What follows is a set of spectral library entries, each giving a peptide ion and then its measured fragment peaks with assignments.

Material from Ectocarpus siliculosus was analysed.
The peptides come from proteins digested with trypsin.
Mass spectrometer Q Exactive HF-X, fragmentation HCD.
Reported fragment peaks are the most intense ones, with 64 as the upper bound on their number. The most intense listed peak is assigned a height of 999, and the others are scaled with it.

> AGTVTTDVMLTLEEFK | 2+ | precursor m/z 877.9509
129.103 566 "y1-H2O"
130.086 141 "y1-NH3"
136.062 240
136.076 999
147.113 234 "y1"
152.057 327
155.118 154
159.078 143
159.092 358
161.096 151
173.128 292
175.120 374
183.114 186
185.091 162
197.129 142
201.124 229
203.121 533
212.103 536 "b3-H2O"
213.087 353
215.140 128
230.115 610 "b3"
231.117 614
244.166 432
283.177 577
294.181 164 "y2"
301.189 221 "a4"
302.279 303
311.172 404 "b4-H2O"
329.182 124 "b4"
331.196 161
360.140 962
423.223 147 "y3"
479.232 122
502.262 251
552.267 233 "y4"
616.299 123
617.287 203
665.348 186 "y5"
730.342 389
731.336 373
766.391 258 "y6"
843.438 366
844.415 547
880.485 143
956.501 153
957.496 203
1010.518 471 "y8"
1022.417 144
1040.558 139
1057.557 162
1079.527 221
1109.587 278 "y9"
1114.589 154
1115.554 228
1224.603 276 "y10"
1225.631 171
1300.603 142
1301.603 205
1318.630 180
1319.619 206
1325.661 465 "y11"
1327.663 175
1426.716 699 "y12"
1428.697 240
ID confidence: 0.99

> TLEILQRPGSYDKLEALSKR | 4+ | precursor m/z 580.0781
175.119 140 "y1"
185.129 41 "int AL"
187.144 999 "a2"
197.128 50 "b2-H2O"
202.107 165
215.079 40
215.139 471 "b2"
216.121 62
216.146 37
243.134 116 "int LE"
244.132 35
284.186 58
284.684 116
308.172 56
344.182 104 "b3"
378.184 58
390.247 57 "y3"
406.749 37
408.751 45 "y7++"
426.927 39
472.799 68 "y8++"
475.291 35
485.288 75
495.260 65
498.299 74
503.330 66 "y4"
508.303 39
523.280 37
523.776 49
536.296 36
548.322 78
552.326 317
562.317 42
563.296 52
571.811 36
574.369 186 "y5"
583.321 60 "y15+++"
621.016 163 "y16+++"
640.383 41
658.710 212 "y17+++"
691.879 53
695.720 157
700.881 57
701.724 521 "y18+++"
703.410 333 "y6"
725.385 57
728.381 39
732.400 75 "y13++"
739.368 93
804.381 40
810.450 37 "y14++"
815.423 86
816.497 210 "y7"
852.462 42
874.479 83 "y15++"
886.463 119
917.456 51
931.020 164 "y16++"
932.477 41
944.594 36 "y8"
1013.548 37
1030.531 36
1045.542 58
1159.582 73
ID confidence: 0.99